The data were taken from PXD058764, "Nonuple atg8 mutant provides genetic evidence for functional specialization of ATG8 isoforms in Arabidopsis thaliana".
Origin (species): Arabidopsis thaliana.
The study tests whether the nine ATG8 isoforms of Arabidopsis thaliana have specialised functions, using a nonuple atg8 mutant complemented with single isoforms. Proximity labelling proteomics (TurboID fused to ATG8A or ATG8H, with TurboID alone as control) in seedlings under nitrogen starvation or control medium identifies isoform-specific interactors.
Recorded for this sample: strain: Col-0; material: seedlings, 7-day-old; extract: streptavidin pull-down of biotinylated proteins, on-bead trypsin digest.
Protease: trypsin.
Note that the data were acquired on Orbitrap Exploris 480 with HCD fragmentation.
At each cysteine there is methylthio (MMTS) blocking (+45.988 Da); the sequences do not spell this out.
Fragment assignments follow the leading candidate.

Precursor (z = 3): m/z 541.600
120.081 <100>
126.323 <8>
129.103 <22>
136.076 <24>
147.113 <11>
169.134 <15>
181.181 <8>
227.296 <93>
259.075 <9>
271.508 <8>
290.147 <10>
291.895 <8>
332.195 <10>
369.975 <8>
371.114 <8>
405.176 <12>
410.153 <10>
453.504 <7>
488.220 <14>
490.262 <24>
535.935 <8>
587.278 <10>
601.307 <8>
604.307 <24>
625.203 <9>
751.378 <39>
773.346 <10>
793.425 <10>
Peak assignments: 147.113 is y1 +K, 332.195 is y3 +NA, 490.262 is y5 +SA, 604.307 is y6 +N, 751.378 is y7 +F, 488.220 is b4, 601.307 is b5 +I, 773.346 is b7 +DG, 129.103 is y1-H2O, 587.278 is y6-NH3, 535.935 is precursor-NH3^3, 120.081 is imm F
Putative IDs:
1) IMQDIDGVFNSANAK (very high, 99%)
Elemental formula: C69H111N19O24S
Monoisotopic mass: 1621.7770 Da
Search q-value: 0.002
Stretches of unproven order: I1-D4, D6-G7, S11-A12, N13-A14